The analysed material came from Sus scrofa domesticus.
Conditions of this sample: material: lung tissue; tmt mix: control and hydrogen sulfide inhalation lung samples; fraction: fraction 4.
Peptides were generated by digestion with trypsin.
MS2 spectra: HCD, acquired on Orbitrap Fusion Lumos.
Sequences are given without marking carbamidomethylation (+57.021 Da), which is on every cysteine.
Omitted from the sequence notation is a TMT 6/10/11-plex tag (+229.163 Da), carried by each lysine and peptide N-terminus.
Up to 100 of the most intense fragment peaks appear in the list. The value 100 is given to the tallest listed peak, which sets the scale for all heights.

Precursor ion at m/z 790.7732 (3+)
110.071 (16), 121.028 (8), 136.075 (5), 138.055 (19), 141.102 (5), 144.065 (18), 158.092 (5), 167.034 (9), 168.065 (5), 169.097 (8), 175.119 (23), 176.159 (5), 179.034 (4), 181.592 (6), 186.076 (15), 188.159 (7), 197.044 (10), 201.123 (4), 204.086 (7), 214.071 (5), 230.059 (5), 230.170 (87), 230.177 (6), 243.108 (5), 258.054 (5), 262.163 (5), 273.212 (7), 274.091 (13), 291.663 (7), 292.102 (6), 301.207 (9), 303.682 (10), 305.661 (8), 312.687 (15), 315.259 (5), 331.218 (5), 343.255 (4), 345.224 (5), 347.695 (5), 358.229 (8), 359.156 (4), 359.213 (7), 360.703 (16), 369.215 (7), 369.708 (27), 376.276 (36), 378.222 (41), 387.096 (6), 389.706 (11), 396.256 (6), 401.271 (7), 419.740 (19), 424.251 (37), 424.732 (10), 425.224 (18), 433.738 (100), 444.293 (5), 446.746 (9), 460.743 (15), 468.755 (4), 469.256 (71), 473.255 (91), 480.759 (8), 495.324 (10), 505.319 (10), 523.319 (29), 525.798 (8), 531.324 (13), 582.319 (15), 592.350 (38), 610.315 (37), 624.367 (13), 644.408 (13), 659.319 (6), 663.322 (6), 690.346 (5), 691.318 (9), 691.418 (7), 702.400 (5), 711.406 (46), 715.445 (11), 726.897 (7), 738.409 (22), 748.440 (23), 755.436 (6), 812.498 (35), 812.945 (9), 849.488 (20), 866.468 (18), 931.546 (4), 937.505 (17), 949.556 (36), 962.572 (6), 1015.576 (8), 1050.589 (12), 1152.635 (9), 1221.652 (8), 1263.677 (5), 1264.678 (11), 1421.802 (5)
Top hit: GHVTNQALVGSDITGVSEK (confident, 99%)
Mods: only the fixed ones
Precursor error: +0.9 ppm
Share of listed intensity explained: 48%
Cleavages seen: 15 of 18
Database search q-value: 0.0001
Precursor neutral mass: 2369.298 Da
Residues the ladder does not order: G1-H2, G10-D12
Peak labels:
110.071,imm. H
201.123,VT internal
230.170,intact tag
243.108,NQ internal
262.163,b3 2+
303.682,b4-H2O 2+
312.687,b4 2+
359.156,VGSD internal
360.703,b5-H2O 2+
369.708,b5 2+
376.276,y1
396.256,a2
424.251,b2
424.732,b6-H2O 2+
425.224,b6-NH3 2+
433.738,b6 2+
460.743,b7-NH3 2+
469.256,b7 2+
495.324,a3
505.319,y2
523.319,b3
525.798,b8 2+
592.350,y3
624.367,b4
691.418,y4
738.409,b5
748.440,y5
849.488,y6
866.468,b6
937.505,b7
962.572,y7
1050.589,b8
1221.652,y10